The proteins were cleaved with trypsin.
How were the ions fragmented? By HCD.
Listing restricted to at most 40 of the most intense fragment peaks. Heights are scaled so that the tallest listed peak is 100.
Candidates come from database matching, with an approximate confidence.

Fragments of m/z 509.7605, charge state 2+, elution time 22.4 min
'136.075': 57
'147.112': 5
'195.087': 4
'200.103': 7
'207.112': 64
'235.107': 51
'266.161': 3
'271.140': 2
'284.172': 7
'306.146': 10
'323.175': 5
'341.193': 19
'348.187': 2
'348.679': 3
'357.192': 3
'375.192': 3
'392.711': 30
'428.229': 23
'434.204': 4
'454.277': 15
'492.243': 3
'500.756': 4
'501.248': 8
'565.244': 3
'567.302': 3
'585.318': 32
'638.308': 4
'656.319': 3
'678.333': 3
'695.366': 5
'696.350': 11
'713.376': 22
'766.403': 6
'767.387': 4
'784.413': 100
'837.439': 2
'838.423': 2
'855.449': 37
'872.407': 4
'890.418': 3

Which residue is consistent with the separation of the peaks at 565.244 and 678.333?
Difference 113.089, in line with leucine or isoleucine (L/I) (residue mass 113.084).

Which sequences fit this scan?
YAAQMIGHK
ID confidence: 0.99

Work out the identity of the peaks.
136.075 (immonium Y), 147.112 (y1), 195.087 (GH internal), 200.103 (AQ internal), 207.112 (a2), 235.107 (b2), 266.161 (y2-H2O), 271.140 (AAQ internal), 284.172 (y2), 306.146 (b3), 341.193 (y3), 348.679 (y6-NH3++), 357.192 (y6++), 392.711 (y7++), 428.229 (y8++), 434.204 (b4), 454.277 (y4), 500.756 (precursor-H2O++), 501.248 (precursor-NH3++), 565.244 (b5), 585.318 (y5), 678.333 (b6), 696.350 (y6-NH3), 713.376 (y6), 767.387 (y7-NH3), 784.413 (y7), 838.423 (y8-NH3), 855.449 (y8), 872.407 (b8)

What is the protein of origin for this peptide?
Succinate--CoA ligase [ADP-forming] subunit beta, mitochondrial (FGENESH: predicted gene_8.240, A0A0K3CFM7, Rhodotorula toruloides), residues 106 to 114; it is shared, with other genes numbering 1.

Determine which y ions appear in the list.
y1, y2, y3, y4, y5, y6, y7 and y8.

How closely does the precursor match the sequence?
With a calculated m/z of 509.7606, the error comes to -0.1 ppm.